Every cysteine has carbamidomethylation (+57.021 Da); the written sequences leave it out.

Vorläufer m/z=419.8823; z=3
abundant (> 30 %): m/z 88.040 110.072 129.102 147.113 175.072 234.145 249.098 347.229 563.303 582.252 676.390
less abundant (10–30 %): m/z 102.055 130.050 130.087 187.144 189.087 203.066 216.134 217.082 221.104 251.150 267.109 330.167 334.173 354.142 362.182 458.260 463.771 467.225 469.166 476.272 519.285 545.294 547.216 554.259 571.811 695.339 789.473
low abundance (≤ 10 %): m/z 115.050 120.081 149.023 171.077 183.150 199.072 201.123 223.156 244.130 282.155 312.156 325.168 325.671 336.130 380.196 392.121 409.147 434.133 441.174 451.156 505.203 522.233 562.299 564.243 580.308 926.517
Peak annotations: a1 = 88.040, immonium E = 102.055, immonium H = 110.072, y1-H2O = 129.102, y1-NH3 = 130.087, y1 = 147.113, a2 = 175.072, int. SE-CO = 189.087, int. SE-H2O = 199.072, int. LS = 201.123, b2 = 203.066, y2-H2O = 216.134, int. SE = 217.082, int. HL-CO = 223.156, y2 = 234.145, int. EH-H2O = 249.098, int. HL = 251.150, int. EH = 267.109, y5²⁺ = 282.155, int. LSE-H2O = 312.156, int. LSE = 330.167, int. SEH-H2O = 336.130, y3 = 347.229, int. SEH = 354.142, int. EHL-H2O = 362.182, int. EHL = 380.196, a4 = 441.174, b4-H2O = 451.156, y4-H2O = 458.260, y8²⁺ = 463.771, int. SEHL = 467.225, b4 = 469.166, y4 = 476.272, y9-H2O²⁺ = 519.285, y5-H2O = 545.294, a5 = 554.259, y5 = 563.303, b5-H2O = 564.243, y10²⁺ = 571.811, b5 = 582.252, y6 = 676.390, b6 = 695.339, y7 = 789.473
Top candidate: DSEHLLSELSK (0.99)
Molecular formula: C53H88N14O21; Calculated mass: 1256.6248 Da; Precursor mass error: +0.2 ppm; Matched intensity: 86%; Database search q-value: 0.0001; Organism: Helicobacter pylori; Precursor neutral mass: 1256.625 Da

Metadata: Sample conditions: organism: Helicobacter pylori. Cleaved with trypsin.